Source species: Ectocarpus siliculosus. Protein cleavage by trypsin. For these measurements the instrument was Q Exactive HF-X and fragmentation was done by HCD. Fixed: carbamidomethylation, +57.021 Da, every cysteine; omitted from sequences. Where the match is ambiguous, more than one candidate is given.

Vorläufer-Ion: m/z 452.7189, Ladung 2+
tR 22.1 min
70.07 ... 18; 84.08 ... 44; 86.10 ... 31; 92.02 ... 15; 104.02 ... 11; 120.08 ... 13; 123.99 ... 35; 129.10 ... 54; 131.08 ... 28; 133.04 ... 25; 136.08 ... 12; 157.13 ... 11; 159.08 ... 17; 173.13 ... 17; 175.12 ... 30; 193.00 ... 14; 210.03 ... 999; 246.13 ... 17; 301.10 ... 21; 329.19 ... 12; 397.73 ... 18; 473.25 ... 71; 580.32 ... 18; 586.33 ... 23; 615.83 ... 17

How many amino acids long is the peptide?
9 amino acid residues.

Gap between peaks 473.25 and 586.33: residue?
The spacing comes out at 113.08. That corresponds to leucine or isoleucine (L/I), residue mass 113.08.

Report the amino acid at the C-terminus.
It is arginine (R).

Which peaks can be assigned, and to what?
175.12 y1; 329.19 y3; 473.25 y5; 586.33 y6; 159.08 b2; 301.10 b3-H2O; 131.08 a2; 70.07 Imm-P; 86.10 Imm-L/I; 133.04 Imm-C(cam)

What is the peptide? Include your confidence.
ASCIGSPGR (secure, 99%)

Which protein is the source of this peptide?
H(+)-transporting two-sector ATPase (Esi_0165_0035, D8LGA9), residues 396 to 404.

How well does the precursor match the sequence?
The error is 0.0 ppm relative to the theoretical m/z of 452.7189.

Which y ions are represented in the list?
y1, y3, y5 and y6.

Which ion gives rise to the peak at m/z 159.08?
That peak, m/z 159.08, is b2: the first 2 residues (AS), charge 1+.